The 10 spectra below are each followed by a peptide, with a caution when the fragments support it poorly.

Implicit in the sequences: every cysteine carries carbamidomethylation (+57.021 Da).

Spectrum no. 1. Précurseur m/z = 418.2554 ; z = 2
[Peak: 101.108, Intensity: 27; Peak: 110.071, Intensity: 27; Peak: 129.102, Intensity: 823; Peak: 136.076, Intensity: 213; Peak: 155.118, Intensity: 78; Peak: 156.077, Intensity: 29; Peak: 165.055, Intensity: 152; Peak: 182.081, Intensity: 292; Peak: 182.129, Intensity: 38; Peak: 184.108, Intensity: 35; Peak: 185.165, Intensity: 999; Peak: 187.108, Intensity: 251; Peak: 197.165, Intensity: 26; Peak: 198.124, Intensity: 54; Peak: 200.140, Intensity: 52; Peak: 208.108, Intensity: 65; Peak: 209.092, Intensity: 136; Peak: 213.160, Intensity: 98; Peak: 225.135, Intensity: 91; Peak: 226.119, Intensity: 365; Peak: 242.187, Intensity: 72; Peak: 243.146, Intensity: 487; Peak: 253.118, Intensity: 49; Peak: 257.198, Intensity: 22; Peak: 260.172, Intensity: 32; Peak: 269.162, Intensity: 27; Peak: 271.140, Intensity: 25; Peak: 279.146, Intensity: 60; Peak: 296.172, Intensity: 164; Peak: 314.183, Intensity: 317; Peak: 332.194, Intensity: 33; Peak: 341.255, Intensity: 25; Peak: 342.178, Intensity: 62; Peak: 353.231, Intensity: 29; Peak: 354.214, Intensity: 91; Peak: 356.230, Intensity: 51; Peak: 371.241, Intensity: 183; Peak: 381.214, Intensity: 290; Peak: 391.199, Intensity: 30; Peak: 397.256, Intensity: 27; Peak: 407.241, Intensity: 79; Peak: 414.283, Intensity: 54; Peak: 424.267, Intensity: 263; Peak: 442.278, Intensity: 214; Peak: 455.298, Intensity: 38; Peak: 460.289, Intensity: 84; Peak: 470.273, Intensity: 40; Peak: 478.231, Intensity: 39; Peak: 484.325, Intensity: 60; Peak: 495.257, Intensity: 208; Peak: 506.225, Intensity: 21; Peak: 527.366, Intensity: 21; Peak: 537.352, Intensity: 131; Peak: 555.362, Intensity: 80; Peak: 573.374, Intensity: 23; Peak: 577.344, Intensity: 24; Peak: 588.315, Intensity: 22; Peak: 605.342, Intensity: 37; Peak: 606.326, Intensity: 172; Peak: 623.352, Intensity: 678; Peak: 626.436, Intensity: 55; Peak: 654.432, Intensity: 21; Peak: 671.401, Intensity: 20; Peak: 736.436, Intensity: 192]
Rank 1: VIKNKAY - 90%
PTMs: none; Intensity explained: 50%; Cleavages seen: 6 of 6
Peak annotations: 182.081 -> y1 +Y | 253.118 -> y2 +A | 381.214 -> y3 +K | 495.257 -> y4 +N | 623.352 -> y5 +K | 736.436 -> y6 +I | 213.160 -> b2 +VI | 341.255 -> b3 +K | 455.298 -> b4 +N | 654.432 -> b6 +KA | 478.231 -> y4-NH3 | 606.326 -> y5-NH3 | 185.165 -> a2 | 626.436 -> a6 | 314.183 -> int NKA | 356.230 -> int IKN | 371.241 -> int KNK | 442.278 -> int KNKA | 484.325 -> int IKNK | 101.108 -> immonium K | 136.076 -> immonium Y

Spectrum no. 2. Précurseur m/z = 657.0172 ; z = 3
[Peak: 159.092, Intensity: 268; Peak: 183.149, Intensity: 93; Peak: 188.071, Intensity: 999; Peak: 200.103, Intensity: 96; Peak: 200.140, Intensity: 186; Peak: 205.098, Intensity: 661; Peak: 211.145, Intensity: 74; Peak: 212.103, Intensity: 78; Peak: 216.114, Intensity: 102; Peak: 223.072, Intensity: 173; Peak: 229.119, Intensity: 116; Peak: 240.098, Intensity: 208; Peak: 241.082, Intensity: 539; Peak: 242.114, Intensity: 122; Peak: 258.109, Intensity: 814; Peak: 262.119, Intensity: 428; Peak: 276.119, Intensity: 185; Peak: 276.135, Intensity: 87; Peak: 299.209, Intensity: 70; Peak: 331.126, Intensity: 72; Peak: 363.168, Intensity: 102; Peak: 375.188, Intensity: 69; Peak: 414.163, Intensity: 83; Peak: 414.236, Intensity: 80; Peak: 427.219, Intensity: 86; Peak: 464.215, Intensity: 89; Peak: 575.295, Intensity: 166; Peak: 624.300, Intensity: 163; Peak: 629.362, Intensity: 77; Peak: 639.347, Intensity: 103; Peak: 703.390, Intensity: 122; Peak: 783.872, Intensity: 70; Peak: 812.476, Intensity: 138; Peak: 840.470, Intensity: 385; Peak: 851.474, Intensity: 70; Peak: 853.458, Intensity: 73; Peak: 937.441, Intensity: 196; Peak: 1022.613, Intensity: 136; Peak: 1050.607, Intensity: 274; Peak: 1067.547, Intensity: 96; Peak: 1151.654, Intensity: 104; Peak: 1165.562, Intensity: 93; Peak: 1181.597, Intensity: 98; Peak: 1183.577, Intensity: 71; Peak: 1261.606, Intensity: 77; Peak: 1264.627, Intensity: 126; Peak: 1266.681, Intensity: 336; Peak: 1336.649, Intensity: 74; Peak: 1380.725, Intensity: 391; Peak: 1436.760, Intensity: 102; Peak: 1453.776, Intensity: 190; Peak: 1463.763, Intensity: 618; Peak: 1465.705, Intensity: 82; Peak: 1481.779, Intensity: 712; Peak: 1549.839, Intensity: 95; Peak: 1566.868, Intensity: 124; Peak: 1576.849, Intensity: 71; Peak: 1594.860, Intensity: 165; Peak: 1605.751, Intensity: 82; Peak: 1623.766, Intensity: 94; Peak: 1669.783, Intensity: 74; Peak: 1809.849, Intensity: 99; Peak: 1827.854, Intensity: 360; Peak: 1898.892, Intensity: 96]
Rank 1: none found

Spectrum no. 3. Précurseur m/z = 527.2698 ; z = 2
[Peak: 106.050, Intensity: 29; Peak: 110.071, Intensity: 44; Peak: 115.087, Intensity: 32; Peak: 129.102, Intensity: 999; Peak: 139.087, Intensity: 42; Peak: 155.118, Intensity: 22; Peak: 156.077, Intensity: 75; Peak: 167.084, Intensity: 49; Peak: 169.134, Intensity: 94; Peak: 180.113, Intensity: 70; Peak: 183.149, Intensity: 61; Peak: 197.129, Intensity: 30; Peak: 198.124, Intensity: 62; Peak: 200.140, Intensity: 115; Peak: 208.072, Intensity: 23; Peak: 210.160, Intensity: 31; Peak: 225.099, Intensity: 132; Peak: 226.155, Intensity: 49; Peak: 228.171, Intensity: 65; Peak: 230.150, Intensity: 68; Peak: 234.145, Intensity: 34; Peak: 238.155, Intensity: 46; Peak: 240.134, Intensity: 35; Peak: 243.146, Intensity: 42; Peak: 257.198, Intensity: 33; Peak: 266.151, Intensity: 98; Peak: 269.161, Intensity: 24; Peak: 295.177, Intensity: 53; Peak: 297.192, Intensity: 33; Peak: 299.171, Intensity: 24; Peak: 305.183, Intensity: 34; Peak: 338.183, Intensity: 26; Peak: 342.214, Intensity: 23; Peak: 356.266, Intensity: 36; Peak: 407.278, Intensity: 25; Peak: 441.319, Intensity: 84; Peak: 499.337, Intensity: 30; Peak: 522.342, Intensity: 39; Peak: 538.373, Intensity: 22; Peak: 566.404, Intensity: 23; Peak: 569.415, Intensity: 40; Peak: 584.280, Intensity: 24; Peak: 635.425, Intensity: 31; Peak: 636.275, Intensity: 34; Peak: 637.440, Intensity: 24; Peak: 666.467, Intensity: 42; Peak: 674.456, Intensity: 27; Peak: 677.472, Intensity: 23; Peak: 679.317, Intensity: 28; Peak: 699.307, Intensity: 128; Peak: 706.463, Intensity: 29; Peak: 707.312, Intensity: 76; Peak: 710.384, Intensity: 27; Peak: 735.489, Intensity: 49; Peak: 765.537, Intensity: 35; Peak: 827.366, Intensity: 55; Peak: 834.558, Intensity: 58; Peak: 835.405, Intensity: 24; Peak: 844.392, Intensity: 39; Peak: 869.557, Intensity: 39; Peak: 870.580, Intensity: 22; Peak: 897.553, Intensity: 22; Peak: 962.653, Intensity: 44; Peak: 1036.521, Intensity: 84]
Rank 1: not identified

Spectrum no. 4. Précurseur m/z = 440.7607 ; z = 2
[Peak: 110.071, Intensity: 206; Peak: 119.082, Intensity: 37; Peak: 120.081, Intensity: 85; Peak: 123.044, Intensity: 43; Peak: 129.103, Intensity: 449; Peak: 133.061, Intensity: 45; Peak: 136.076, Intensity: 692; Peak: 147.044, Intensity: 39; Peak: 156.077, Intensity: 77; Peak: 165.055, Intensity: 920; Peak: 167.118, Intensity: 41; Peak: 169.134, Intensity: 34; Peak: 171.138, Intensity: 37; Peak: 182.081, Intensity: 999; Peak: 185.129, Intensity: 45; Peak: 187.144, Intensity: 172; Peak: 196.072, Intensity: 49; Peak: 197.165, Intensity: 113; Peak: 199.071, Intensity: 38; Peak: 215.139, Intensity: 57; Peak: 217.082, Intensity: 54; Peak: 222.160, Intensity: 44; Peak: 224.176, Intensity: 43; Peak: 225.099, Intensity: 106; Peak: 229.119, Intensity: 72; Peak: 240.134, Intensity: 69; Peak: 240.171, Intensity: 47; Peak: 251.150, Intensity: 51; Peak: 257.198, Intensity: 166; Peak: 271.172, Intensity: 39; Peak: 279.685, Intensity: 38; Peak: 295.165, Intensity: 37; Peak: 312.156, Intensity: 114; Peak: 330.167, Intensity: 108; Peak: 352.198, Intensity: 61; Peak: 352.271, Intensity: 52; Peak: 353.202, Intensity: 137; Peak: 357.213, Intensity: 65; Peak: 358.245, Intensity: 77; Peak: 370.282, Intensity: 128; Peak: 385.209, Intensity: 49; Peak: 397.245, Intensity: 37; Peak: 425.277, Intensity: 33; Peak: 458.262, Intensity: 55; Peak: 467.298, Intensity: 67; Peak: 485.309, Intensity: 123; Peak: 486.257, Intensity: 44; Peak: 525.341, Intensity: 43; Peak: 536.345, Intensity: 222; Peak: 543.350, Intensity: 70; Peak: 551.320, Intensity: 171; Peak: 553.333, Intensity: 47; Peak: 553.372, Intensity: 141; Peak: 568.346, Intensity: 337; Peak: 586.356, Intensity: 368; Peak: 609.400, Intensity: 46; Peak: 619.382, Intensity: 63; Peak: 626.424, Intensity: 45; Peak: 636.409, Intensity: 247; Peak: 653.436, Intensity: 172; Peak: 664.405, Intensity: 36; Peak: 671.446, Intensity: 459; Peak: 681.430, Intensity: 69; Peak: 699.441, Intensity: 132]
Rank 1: KKLDTIY - 85%
PTMs: none; Intensity explained: 46%; Cleavages seen: 5 of 6
Peak annotations: 182.081 -> y1 +Y | 295.165 -> y2 +I | 257.198 -> b2 +KK | 370.282 -> b3 +L | 485.309 -> b4 +D | 586.356 -> b5 +T | 699.441 -> b6 +I | 240.171 -> b2-NH3 | 352.271 -> b3-H2O | 467.298 -> b4-H2O | 568.346 -> b5-H2O | 681.430 -> b6-H2O | 671.446 -> a6 | 312.156 -> int LDT-H2O | 330.167 -> int LDT | 357.213 -> int KLD | 458.262 -> int KLDT | 136.076 -> immonium Y

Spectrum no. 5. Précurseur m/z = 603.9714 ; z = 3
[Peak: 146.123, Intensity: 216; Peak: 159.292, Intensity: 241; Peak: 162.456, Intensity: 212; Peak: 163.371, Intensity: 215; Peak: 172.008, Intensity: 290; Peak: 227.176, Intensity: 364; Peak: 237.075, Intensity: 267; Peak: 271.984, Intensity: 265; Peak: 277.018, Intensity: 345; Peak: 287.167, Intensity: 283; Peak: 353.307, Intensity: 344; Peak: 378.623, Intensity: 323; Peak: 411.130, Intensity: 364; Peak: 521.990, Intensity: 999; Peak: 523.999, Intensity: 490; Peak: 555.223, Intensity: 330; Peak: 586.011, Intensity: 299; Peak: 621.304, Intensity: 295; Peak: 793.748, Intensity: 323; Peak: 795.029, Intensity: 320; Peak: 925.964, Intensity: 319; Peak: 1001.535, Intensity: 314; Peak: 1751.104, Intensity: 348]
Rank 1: unknown

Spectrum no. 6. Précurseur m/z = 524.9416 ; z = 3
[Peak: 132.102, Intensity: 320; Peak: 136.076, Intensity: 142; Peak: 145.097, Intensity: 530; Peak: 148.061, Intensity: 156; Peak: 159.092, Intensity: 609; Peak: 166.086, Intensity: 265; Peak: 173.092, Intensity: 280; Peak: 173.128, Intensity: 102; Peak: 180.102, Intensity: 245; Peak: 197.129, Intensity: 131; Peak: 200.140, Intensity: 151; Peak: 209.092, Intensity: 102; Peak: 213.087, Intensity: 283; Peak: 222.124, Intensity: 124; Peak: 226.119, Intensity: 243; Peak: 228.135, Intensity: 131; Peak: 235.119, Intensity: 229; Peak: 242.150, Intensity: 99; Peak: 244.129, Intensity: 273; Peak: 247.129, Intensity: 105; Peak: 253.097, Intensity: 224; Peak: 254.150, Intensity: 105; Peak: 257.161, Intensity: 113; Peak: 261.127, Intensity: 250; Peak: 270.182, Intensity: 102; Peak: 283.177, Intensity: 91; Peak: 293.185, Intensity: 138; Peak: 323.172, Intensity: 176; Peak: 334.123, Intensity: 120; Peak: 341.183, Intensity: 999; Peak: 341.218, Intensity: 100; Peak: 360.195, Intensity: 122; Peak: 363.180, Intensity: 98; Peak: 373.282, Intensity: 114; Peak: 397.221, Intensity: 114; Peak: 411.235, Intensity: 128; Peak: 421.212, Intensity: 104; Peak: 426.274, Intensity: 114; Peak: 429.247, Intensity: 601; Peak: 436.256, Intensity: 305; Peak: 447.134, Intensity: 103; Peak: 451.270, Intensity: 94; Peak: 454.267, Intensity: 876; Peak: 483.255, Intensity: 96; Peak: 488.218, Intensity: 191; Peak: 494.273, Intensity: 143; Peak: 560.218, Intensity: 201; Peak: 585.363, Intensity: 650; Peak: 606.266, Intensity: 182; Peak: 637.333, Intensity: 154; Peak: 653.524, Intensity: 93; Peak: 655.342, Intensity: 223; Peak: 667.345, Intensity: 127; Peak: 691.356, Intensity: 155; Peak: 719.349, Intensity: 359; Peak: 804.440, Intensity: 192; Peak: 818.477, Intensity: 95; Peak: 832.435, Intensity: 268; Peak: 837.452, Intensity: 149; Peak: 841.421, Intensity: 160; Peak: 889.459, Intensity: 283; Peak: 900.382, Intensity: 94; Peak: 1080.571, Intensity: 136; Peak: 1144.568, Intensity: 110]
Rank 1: TAKQPEWM[+15.9949]PDKIL - 99%
PTMs: oxidation on M8; Intensity explained: 49%; Cleavages seen: 7 of 12
Peak annotations: 132.102 -> y1 +L | 373.282 -> y3 +KI | 585.363 -> y5 +PD | 293.185 -> y5++ | 1144.568 -> y9 | 173.092 -> b2 +TA | 429.247 -> b4 +KQ | 655.342 -> b6 +PE | 841.421 -> b7 +W | 421.212 -> b7++ | 1080.571 -> y9-CH4SO | 283.177 -> b3-H2O | 411.235 -> b4-H2O | 637.333 -> b6-H2O | 145.097 -> a2 | 341.183 -> int PDK | 454.267 -> int PDKI | 483.255 -> int KQPE | 488.218 -> int M[+15.9949]PDK | 560.218 -> int PEWM[+15.9949] | 159.092 -> immonium W

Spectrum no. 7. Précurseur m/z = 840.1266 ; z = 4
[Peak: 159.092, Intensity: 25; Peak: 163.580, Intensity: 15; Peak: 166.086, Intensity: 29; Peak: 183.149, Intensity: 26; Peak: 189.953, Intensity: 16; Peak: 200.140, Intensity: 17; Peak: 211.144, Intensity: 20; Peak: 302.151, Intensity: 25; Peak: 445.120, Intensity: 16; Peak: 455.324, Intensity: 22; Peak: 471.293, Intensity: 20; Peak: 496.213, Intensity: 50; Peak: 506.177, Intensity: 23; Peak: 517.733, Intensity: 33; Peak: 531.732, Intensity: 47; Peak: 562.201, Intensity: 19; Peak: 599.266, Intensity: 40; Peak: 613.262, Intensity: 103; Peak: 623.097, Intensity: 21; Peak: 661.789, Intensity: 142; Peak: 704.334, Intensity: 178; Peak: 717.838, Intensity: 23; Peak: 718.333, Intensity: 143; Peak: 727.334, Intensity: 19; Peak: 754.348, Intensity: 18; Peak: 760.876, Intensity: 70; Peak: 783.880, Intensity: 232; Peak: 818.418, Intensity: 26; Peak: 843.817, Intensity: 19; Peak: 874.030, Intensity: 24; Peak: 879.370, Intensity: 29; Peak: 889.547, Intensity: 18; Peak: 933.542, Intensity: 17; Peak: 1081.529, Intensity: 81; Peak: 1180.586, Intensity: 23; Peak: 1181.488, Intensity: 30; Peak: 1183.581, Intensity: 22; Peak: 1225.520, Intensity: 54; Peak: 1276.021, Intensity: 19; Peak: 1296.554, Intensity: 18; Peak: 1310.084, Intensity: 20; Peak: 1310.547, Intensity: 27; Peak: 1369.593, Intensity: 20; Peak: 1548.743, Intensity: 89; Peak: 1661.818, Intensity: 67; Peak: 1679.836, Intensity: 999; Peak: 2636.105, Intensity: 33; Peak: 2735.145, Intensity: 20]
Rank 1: no peptide assigned

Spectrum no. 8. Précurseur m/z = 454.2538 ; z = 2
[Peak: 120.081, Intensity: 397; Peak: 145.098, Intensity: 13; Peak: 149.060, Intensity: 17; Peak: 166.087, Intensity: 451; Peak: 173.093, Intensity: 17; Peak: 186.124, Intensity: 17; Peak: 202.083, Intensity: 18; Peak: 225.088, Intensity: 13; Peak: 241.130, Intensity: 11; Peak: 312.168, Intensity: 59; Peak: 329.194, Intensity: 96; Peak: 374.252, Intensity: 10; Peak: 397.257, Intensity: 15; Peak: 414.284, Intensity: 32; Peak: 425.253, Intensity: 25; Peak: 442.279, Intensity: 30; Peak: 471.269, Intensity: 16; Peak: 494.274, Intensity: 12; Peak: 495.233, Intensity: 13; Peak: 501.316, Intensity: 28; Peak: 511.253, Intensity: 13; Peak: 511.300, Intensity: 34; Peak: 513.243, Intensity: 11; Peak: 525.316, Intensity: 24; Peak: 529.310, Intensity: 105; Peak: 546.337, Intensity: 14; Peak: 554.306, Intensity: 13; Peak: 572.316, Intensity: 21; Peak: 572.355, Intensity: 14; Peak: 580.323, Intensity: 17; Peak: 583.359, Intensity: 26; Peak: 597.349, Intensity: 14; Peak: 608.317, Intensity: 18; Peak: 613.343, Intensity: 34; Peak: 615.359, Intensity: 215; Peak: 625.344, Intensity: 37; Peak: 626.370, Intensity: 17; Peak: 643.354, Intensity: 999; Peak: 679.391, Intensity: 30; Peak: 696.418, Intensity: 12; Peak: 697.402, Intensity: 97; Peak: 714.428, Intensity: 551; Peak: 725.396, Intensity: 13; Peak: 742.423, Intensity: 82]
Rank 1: ATRISNVF - 95%
PTMs: none; Intensity explained: 87%; Cleavages seen: 6 of 7
Peak annotations: 166.087 -> y1 +F | 173.093 -> b2 +AT | 329.194 -> b3 +R | 442.279 -> b4 +I | 529.310 -> b5 +S | 643.354 -> b6 +N | 742.423 -> b7 +V | 312.168 -> b3-NH3 | 425.253 -> b4-NH3 | 511.300 -> b5-H2O | 625.344 -> b6-H2O | 725.396 -> b7-NH3 | 145.098 -> a2 | 414.284 -> a4 | 501.316 -> a5 | 615.359 -> a6 | 714.428 -> a7 | 202.083 -> int SN | 471.269 -> int RISN | 120.081 -> immonium F

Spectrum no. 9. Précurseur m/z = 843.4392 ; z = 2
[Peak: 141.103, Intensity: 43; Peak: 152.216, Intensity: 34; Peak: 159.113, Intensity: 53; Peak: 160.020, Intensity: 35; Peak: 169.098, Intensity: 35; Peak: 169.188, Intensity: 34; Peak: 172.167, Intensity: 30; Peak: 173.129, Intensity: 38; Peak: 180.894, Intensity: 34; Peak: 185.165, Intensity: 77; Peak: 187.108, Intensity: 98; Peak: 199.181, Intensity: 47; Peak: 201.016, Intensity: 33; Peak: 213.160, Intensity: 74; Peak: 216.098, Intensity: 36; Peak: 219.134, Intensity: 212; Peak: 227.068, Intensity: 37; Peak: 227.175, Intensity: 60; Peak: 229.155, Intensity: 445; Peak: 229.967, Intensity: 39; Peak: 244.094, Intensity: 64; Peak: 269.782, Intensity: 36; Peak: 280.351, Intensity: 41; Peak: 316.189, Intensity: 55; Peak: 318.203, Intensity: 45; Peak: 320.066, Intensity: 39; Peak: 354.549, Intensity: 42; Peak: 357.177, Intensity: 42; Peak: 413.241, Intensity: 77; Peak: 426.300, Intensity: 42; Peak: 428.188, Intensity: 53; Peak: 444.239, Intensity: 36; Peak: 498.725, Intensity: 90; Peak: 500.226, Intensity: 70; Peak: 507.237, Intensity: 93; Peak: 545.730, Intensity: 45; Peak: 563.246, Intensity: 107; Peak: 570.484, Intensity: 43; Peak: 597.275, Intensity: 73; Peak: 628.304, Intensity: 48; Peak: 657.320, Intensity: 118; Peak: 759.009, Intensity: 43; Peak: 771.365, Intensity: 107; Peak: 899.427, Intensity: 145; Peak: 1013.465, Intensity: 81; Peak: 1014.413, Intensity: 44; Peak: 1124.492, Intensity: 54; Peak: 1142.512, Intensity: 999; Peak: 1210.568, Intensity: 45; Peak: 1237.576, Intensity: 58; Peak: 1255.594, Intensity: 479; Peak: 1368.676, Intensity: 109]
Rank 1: KLGDDGANQNEIIVSL - 99%
PTMs: none; Intensity explained: 69%; Cleavages seen: 8 of 15
Peak annotations: 219.134 -> y2 +SL | 318.203 -> y3 +V | 657.320 -> b7 | 771.365 -> b8 +N | 899.427 -> b9 +Q | 1013.465 -> b10 +N | 507.237 -> b10++ | 1142.512 -> b11 +E | 1255.594 -> b12 +I | 628.304 -> b12++ | 1368.676 -> b13 +I | 498.725 -> b10-NH3++ | 1124.492 -> b11-H2O | 563.246 -> b11-NH3++ | 1237.576 -> b12-H2O | 159.113 -> int VS-CO | 169.098 -> int VS-H2O | 185.165 -> int IV-CO | 187.108 -> int VS | 199.181 -> int II-CO | 213.160 -> int IV | 216.098 -> int NE-CO | 227.175 -> int II | 244.094 -> int NE | 357.177 -> int NEI | 428.188 -> int ANQN

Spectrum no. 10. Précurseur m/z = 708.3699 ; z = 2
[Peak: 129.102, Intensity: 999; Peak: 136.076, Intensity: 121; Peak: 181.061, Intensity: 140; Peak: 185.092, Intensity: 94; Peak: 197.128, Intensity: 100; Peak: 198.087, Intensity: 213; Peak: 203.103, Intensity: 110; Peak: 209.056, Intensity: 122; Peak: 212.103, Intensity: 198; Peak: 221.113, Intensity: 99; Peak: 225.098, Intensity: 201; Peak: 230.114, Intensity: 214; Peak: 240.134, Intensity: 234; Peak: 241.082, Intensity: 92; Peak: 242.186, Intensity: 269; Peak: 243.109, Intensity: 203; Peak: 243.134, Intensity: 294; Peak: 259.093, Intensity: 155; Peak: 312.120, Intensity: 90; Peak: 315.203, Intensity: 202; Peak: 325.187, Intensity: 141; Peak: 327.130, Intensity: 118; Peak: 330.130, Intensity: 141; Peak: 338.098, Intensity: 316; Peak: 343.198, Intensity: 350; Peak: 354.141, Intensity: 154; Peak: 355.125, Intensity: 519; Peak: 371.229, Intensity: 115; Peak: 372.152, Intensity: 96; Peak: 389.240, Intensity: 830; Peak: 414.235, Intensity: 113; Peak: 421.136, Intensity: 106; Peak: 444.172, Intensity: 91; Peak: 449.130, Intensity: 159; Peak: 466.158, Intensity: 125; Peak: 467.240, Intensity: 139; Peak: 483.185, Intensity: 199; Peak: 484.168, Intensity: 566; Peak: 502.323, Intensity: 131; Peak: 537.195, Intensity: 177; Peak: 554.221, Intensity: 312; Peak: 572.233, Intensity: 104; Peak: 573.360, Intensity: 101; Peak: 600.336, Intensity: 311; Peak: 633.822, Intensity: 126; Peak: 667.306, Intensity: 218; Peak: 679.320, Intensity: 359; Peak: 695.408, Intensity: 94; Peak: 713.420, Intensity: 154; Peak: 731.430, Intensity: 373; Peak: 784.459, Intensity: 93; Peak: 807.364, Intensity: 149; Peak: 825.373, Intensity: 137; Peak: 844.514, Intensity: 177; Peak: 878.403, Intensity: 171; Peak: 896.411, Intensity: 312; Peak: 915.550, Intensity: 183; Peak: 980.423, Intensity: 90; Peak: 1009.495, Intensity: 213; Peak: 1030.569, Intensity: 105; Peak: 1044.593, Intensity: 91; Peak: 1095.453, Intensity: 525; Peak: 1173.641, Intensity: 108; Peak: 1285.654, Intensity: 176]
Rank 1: QNEEAIGTAIKEL - 99%
PTMs: none; Intensity explained: 56%; Cleavages seen: 8 of 12
Peak annotations: 389.240 -> y3 +KEL | 502.323 -> y4 +I | 573.360 -> y5 +A | 731.430 -> y7 +GT | 844.514 -> y8 +I | 915.550 -> y9 +A | 1044.593 -> y10 +E | 1173.641 -> y11 +E | 243.109 -> b2 +QN | 372.152 -> b3 +E | 572.233 -> b5 +EA | 243.134 -> y2-H2O | 371.229 -> y3-H2O | 713.420 -> y7-H2O | 225.098 -> b2-H2O | 354.141 -> b3-H2O | 355.125 -> b3-NH3 | 483.185 -> b4-H2O | 484.168 -> b4-NH3 | 554.221 -> b5-H2O | 667.306 -> b6-H2O | 825.373 -> b8-H2O | 896.411 -> b9-H2O | 1009.495 -> b10-H2O | 633.822 -> b12-H2O++ | 212.103 -> int GTA-H2O | 230.114 -> int GTA | 241.082 -> int EE-H2O | 242.186 -> int IK | 259.093 -> int EE | 312.120 -> int EEA-H2O | 330.130 -> int EEA | 343.198 -> int AIGT | 444.172 -> int NEEA

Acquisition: This one is from Caenorhabditis elegans. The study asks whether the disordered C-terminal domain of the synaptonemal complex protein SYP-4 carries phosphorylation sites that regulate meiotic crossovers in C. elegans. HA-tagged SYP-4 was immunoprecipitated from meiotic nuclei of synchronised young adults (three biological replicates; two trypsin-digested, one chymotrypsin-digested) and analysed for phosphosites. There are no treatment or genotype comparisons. Digested with chymotrypsin.